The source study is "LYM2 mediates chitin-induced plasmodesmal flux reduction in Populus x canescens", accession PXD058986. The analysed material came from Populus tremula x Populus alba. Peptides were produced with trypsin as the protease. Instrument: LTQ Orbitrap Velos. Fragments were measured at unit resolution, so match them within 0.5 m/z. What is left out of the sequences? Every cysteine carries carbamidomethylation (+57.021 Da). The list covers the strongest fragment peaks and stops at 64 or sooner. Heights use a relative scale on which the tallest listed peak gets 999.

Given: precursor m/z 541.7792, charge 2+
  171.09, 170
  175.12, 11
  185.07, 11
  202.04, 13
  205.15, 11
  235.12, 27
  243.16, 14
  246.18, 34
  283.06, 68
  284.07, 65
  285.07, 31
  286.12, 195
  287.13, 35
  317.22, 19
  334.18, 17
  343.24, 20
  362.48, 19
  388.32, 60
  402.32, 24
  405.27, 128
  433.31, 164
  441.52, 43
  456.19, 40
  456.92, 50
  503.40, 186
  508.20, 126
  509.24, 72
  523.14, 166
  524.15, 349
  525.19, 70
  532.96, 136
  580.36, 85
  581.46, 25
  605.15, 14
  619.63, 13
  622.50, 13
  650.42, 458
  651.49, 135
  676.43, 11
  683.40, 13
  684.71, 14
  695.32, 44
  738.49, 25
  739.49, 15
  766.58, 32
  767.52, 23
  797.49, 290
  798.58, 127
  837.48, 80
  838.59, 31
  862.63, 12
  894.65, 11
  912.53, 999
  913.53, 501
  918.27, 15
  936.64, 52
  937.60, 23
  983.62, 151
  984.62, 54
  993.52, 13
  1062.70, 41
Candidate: VADFFDAAVK 0.99
Modified residues: none | Theoretical neutral mass: 1081.5444 Da | Mass error: -0.5 ppm | Bond coverage: 8 of 9 | Observed mass: 1081.544 Da | Order not fixed by the main ion series: none
Annotation: y2 = 246.18, y4 = 388.32, y5 = 503.40, y6 = 650.42, y7 = 797.49, y8 = 912.53, y8++ = 456.92, y9 = 983.62, b2 = 171.09, b3 = 286.12, b4 = 433.31, b5 = 580.36, b6 = 695.32, b8 = 837.48, b9 = 936.64, a4 = 405.27, a7 = 738.49, parent-H2O++ = 532.96, b5 13C = 581.46, y6 13C = 651.49, y7 13C = 798.58, b8 13C = 838.59, y8 13C = 913.53, b9 13C = 937.60, y9 13C = 984.62